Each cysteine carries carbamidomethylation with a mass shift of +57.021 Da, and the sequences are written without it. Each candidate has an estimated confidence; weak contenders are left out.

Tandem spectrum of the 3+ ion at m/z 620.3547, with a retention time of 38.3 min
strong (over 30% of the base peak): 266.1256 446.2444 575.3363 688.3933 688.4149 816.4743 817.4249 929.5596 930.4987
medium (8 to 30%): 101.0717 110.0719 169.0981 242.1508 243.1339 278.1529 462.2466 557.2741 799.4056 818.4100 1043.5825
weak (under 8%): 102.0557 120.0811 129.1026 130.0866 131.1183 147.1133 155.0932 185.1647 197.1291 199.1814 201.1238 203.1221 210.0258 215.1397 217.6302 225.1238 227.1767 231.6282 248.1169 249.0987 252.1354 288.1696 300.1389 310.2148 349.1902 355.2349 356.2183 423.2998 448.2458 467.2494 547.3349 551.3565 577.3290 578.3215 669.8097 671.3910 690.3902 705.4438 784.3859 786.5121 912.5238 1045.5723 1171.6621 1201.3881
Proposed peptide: HQPVILQLLELEPAMK
Confidence: 99%
Close rivals: none close
Source protein: malate dehydrogenase (ACA1_152960, L8HFT9) | Taxon: Acanthamoeba castellanii | Neutral mass: 1858.042 Da
Ions assigned:
446.2444: y4
575.3363: b5
816.4743: b7
930.4987: y8
266.1256: b2
688.4149: b6
929.5596: b8
1043.5825: y9
242.1508: int(LQ)
462.2466: b4
101.0717: Imm-Q
799.4056: y7-H2O
243.1339: int(LE)
278.1529: y2
557.2741: y5-H2O
169.0981: int(PA)
110.0719: Imm-H
199.1814: int(IL-CO)
147.1133: y1
300.1389: int(PAM)
551.3565: int(PVILQ)
249.0987: b2-NH3
129.1026: y1-H2O
215.1397: int(LE-CO)
547.3349: a5
912.5238: b8-NH3
197.1291: int(PV)
355.2349: int(ILQ)
227.1767: int(IL)
349.1902: y3
310.2148: int(PVI)
288.1696: b5²⁺
356.2183: int(LLE)
130.0866: y1-NH3
225.1238: int(LE-H2O)
102.0557: Imm-E
671.3910: b6-NH3
423.2998: int(PVIL)
231.6282: b4²⁺
248.1169: b2-H2O

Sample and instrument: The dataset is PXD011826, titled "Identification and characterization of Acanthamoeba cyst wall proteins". Sample: Acanthamoeba castellanii str. Neff. Recorded for this sample: strain: Neff; material: purified mature cyst walls. Cleaved with trypsin.